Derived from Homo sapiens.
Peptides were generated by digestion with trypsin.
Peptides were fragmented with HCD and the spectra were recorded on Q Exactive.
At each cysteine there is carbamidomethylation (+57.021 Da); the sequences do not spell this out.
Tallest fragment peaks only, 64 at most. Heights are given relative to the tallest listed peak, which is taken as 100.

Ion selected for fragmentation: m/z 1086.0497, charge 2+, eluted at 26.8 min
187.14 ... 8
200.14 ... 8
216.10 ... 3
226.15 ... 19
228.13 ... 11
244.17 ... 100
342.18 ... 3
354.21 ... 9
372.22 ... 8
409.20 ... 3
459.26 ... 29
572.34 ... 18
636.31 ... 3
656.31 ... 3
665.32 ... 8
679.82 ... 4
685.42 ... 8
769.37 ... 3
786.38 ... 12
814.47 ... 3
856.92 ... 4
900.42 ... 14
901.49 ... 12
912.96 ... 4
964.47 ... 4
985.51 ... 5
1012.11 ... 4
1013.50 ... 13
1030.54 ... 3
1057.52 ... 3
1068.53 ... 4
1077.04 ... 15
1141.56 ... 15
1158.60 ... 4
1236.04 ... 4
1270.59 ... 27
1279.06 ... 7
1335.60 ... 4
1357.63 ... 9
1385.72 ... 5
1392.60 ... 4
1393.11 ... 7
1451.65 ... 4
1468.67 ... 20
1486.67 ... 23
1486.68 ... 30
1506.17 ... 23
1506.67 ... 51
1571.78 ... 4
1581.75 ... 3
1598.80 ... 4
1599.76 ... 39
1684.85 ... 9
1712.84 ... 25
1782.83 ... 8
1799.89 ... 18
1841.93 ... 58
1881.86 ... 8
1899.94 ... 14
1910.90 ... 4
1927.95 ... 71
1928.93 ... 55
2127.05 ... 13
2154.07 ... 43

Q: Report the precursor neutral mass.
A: 2170.085 Da, obtained as 2 × (m/z − 1.00728).

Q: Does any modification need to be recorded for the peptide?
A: No, none to report.

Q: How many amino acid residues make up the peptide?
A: Its length is 19 residues.

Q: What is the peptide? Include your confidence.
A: TLDGRNENLQESEILSQPK
Conf.: 0.99
Competing matches: -

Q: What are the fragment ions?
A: 187.14 = a2; 200.14 = int(NL-28); 216.10 = int(SQ); 226.15 = y2-18; 228.13 = int(NL); 244.17 = y2; 354.21 = y3-18; 372.22 = y3; 459.26 = y4; 572.34 = y5; 685.42 = y6; 786.38 = b7; 814.47 = y7; 900.42 = b8; 901.49 = y8; 912.96 = y16-17^2; 964.47 = b17^2; 985.51 = a9; 1013.50 = b9; 1030.54 = y9; 1077.04 = parent-18^2; 1141.56 = b10; 1158.60 = y10; 1270.59 = b11; 1357.63 = b12; 1385.72 = y12; 1468.67 = b13-18; 1486.68 = b13; 1581.75 = b14-18; 1599.76 = b14; 1684.85 = a15; 1712.84 = b15; 1799.89 = b16; 1841.93 = y16; 1899.94 = a17; 1910.90 = b17-17; 1927.95 = b17

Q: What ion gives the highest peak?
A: m/z 244.17, ion y2, the last 2 residues (PK), charge 1+.